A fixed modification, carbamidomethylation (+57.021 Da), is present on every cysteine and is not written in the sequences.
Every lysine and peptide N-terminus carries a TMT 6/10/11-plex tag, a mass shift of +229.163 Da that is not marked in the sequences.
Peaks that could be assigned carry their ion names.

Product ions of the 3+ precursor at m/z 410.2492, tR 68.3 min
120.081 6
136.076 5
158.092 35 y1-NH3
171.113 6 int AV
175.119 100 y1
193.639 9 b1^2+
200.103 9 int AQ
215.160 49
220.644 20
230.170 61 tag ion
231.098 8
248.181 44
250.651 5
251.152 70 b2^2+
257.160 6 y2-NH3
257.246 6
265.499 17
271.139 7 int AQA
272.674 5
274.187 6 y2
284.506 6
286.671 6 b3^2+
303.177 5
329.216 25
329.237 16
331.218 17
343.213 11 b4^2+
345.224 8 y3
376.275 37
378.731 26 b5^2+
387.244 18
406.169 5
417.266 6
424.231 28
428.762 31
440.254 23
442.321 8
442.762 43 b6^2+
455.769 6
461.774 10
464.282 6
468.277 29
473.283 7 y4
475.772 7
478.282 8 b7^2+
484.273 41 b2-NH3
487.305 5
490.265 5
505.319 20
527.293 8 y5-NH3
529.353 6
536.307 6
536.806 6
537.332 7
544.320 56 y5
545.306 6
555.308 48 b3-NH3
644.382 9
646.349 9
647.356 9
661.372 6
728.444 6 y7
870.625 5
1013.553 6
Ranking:
  RDAIAQAVR - 99%
Modifications: only the fixed ones
Molecular formula: C49[13C]4H94N17[15N]O15
Theoretical neutral mass: 1227.7251 Da
Protein match: Transketolase (TKT, P29401)
Taxon: Homo sapiens
Cleavage: one end was not made by the enzyme
Order not shown by the fragments: none

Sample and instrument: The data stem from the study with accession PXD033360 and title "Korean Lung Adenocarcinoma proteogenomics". The sample was sourced from Homo sapiens. The protease here was trypsin. Acquired on Q Exactive with HCD.